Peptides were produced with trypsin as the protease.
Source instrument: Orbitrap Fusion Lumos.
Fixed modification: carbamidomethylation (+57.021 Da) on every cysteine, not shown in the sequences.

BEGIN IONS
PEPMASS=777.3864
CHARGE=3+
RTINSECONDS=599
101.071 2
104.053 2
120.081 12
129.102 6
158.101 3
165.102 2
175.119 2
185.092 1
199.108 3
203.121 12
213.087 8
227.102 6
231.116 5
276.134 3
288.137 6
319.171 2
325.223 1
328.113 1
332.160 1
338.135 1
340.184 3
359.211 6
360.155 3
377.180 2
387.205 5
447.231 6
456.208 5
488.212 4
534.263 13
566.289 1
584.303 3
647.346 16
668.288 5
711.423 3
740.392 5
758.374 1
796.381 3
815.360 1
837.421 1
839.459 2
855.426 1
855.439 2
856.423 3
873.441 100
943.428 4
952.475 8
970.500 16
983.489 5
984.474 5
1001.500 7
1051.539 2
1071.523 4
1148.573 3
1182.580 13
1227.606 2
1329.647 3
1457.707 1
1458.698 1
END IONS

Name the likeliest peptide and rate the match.
MVGVKPVGSDPDFQPELSGAGSR (99%)

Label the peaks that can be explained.
175.119 → y_1 +R
319.171 → y_3 +GS
447.231 → y_5 +GA
534.263 → y_6 +S
647.346 → y_7 +L
873.441 → y_9 +PE
1001.500 → y_10 +Q
1148.573 → y_11 +F
231.116 → b_2 +MV
288.137 → b_3 +G
387.205 → b_4 +V
711.423 → b_7 +KPV
970.500 → b_10 +GSD
1182.580 → b_12 +PD
1329.647 → b_13 +F
1457.707 → b_14 +Q
758.374 → y_8-H2O
855.426 → y_9-H2O
856.423 → y_9-NH3
983.489 → y_10-H2O
984.474 → y_10-NH3
203.121 → a_2
359.211 → a_4
185.092 → DP-CO internal
199.108 → PE-CO internal
213.087 → DP internal
227.102 → PE internal
276.134 → FQ internal
325.223 → VKP internal
328.113 → DPD internal
340.184 → PEL internal
360.155 → PDF internal
456.208 → PVGSD internal
488.212 → PDFQ internal
101.071 → imm Q
104.053 → imm M
120.081 → imm F
1458.698 → b_14 isotope

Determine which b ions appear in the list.
b2, b3, b4, b7, b10, b12, b13 and b14.